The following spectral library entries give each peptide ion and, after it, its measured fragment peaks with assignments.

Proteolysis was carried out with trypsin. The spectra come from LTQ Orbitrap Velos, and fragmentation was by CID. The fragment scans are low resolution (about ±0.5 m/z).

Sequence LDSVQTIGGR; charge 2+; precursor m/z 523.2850
159.1	8	?
187.1	10	?
229.1	4	b2
232.1	3	y2
289.2	16	y3
290.2	3	?
298.2	2	b3-H2O
301.2	2	?
316.3	4	?
341.2	2	?
359.2	6	?
369.3	6	?
370.2	3	?
387.3	2	a4
397.2	10	b4-H2O
398.3	4	?
400.5	7	?
402.3	7	y4
403.3	3	y4+i
409.5	4	?
415.0	5	?
426.3	2	?
430.1	2	?
431.1	3	?
444.3	3	?
454.2	6	?
472.2	14	?
480.6	2	?
489.4	9	?
503.3	16	y5
504.3	9	?
505.6	14	?
506.4	12	?
507.4	3	?
511.3	2	?
514.6	100	parent-H2O²⁺
515.3	30	?
543.3	3	b5
559.3	3	?
575.5	3	?
576.4	34	?
611.4	3	?
614.4	2	y6-NH3
626.4	3	b6-H2O
631.4	25	y6
632.4	15	?
633.4	3	?
644.5	3	b6
689.5	15	?
730.5	4	y7
731.6	3	?
739.4	4	b7-H2O
740.5	4	b7-NH3
745.5	3	?
757.4	5	b7
758.5	3	?
804.5	3	?
817.5	13	y8
818.5	11	?
819.5	2	?
860.7	5	?
861.5	76	?
862.2	6	?
901.5	2	?
How sure: near certain

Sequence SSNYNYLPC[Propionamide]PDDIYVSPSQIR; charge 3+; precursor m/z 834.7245
475.3	4	y8²⁺
599.4	6	?
600.4	22	y5
601.5	4	y5+i
656.5	54	?
687.4	32	y6
694.1	4	?
695.5	17	y12²⁺
702.5	7	?
712.4	18	?
713.4	7	?
721.7	5	?
729.3	14	b6
735.8	7	?
754.8	4	?
761.0	4	?
762.0	4	?
778.5	6	?
782.4	7	y13²⁺
784.5	5	?
786.6	17	y7
787.8	5	?
790.4	10	?
791.4	4	?
804.7	4	?
807.5	14	?
808.4	15	?
809.4	4	?
813.9	4	?
816.4	22	?
817.5	19	?
818.5	7	?
819.9	7	?
822.3	16	?
825.4	8	b7-NH3
826.4	6	?
842.4	15	b7
843.5	5	b7+i
859.0	10	b14²⁺
887.7	100	y15²⁺
888.6	6	?
899.8	6	?
908.4	24	b15²⁺
909.0	7	?
944.7	5	?
949.6	22	y8
950.6	11	y8+i
951.9	7	?
952.5	6	?
956.7	12	?
967.5	4	?
968.8	7	?
974.4	9	?
975.6	4	?
1026.3	6	?
1028.9	5	?
1058.7	7	?
1061.5	7	?
1062.6	9	y9
1113.5	7	b9
1177.8	4	y10
1311.6	6	?
1389.8	22	y12
1390.7	11	y12+i
How sure: near certain

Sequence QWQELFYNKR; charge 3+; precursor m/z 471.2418
175.2	4	y1
235.1	5	?
261.2	4	?
270.1	9	?
280.1	5	?
290.6	15	y4²⁺
297.1	12	b2-H2O
298.1	15	b2-NH3
334.3	5	?
360.6	7	?
364.3	56	y5²⁺
366.6	6	?
411.2	4	?
413.8	6	?
417.3	21	y3
418.3	4	y3+i
420.9	96	y6²⁺
421.8	4	?
425.2	6	b3-H2O
426.2	19	b3-NH3
427.2	6	b3-NH3+i
435.2	4	?
443.3	5	b3
452.3	8	?
453.2	22	?
454.2	11	?
455.6	6	?
456.4	7	?
457.6	4	?
459.8	100	?
461.6	18	?
462.3	13	?
465.3	58	parent-H2O³⁺
476.5	14	y7-H2O²⁺
485.4	74	y7²⁺
531.5	11	?
532.3	4	?
536.3	11	?
540.9	60	?
549.5	87	y8²⁺
550.3	6	?
554.3	53	b4-H2O
555.3	23	b4-H2O+i
560.7	4	?
563.3	7	y4-NH3
580.4	47	y4
581.3	11	y4+i
591.2	4	?
619.7	6	?
625.0	9	?
642.5	6	y9²⁺
648.5	5	?
649.6	4	?
650.5	4	?
667.4	38	?
668.4	14	?
678.4	11	?
679.5	6	?
680.4	5	?
698.1	49	?
727.4	29	y5
728.4	8	y5+i
814.4	15	b6-H2O
815.4	7	?
How sure: near certain

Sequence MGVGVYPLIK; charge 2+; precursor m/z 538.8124
189.0	9	b2
260.1	6	?
281.0	6	?
282.0	4	?
283.0	8	?
288.1	18	b3
345.2	7	b4
368.2	4	?
407.5	6	?
416.3	19	a5
425.3	4	?
444.5	49	?
445.3	3	?
452.6	9	?
453.4	5	?
458.3	5	?
465.4	15	?
467.5	4	?
470.3	13	y4
472.6	3	?
490.6	9	?
491.3	5	?
505.0	17	?
506.2	3	?
515.4	4	?
520.6	14	?
521.3	16	?
522.2	4	?
526.3	9	?
527.1	7	?
529.1	37	?
530.0	40	parent-H2O²⁺
587.0	6	?
589.5	6	?
590.7	5	?
591.4	4	?
602.4	4	?
607.2	8	b6
616.4	10	y5-NH3
617.4	5	y5-NH3+i
618.4	4	?
630.2	10	?
633.4	68	y5
634.4	5	y5+i
656.2	4	?
685.1	4	?
686.9	4	?
694.1	4	?
701.6	10	?
715.4	3	y6-NH3
731.5	5	?
732.5	23	y6
733.5	4	y6+i
751.1	5	?
789.5	100	y7
790.5	8	y7+i
803.5	3	?
816.5	5	?
817.4	4	b8
832.4	8	?
888.6	10	y8
904.5	6	?
930.5	8	b9
945.6	16	y9
How sure: near certain